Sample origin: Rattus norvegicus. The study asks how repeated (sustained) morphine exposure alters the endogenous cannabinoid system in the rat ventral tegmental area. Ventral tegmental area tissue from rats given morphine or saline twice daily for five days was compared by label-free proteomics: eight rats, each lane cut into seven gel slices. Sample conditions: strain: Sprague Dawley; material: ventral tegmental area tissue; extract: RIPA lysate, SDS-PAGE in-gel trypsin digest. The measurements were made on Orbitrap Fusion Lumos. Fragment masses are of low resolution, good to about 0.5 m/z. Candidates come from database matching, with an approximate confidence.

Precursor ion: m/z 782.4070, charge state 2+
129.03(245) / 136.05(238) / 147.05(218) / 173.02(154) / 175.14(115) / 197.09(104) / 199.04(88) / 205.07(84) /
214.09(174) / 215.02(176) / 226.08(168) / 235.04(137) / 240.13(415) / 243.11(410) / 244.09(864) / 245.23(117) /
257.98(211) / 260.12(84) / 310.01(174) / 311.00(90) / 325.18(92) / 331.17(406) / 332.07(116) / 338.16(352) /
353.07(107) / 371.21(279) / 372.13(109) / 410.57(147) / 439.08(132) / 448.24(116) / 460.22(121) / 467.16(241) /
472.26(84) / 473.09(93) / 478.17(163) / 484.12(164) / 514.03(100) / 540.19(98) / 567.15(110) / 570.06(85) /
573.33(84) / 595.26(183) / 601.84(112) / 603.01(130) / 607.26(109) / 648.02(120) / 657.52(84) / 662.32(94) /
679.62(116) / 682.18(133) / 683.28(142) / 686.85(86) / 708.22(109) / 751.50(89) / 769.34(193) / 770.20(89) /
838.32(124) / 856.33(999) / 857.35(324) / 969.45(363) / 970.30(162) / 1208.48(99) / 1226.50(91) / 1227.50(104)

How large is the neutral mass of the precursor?
Neutral mass: 1562.799 Da; formula: (m/z − 1.00728) × 2.

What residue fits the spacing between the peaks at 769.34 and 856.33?
Gap 86.99: serine (S), residue mass 87.03.

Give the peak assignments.
856.33: y8; 244.09: y2; 331.17: y3; 969.45: y9; 338.16: b3; 857.35: y8 13C; 129.03: y1-H2O; 467.16: b4; 147.05: y1; 769.34: y7; 595.26: b5; 226.08: y2-H2O; 478.17: y4; 970.30: y9 13C; 682.18: y6; 838.32: y8-H2O; 460.22: y4-H2O; 607.26: y5-H2O; 708.22: b6; 197.09: a2; 1226.50: y11; 770.20: y7 13C

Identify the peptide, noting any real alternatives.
{"[Ammonia-loss]-QIIEQLSSGFFSPK": 0.99}

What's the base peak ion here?
That peak, m/z 856.33, is y8: the last 8 residues (SSGFFSPK), charge 1+.